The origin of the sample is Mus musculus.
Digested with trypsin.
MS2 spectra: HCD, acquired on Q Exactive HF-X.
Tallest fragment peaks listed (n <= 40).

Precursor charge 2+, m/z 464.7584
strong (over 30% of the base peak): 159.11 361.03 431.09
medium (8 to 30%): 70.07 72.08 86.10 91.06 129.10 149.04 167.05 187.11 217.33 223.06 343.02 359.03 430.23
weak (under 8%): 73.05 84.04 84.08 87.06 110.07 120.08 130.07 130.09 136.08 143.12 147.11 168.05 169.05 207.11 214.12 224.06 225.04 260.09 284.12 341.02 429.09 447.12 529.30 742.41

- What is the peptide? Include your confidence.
  1. SVVNVPGEK (high, 99%)

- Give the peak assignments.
  70.07 (immonium P), 72.08 (immonium V), 84.04 (immonium E-H2O), 84.08 (immonium K-NH3), 87.06 (immonium N), 129.10 (y1-H2O), 130.09 (y1-NH3), 147.11 (y1), 159.11 (a2), 187.11 (b2), 284.12 (int(PGE)), 430.23 (y4), 529.30 (y5), 742.41 (y7)

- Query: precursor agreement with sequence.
  Error -0.3 ppm vs. calculated m/z 464.7585.

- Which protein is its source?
  Apoptosis-stimulating of p53 protein 1 (Ppp1r13b, Q62415), residues 105 to 113.

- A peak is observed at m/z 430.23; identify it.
  m/z 430.23 is identified as y4, representing the last 4 residues (PGEK), charge 1+.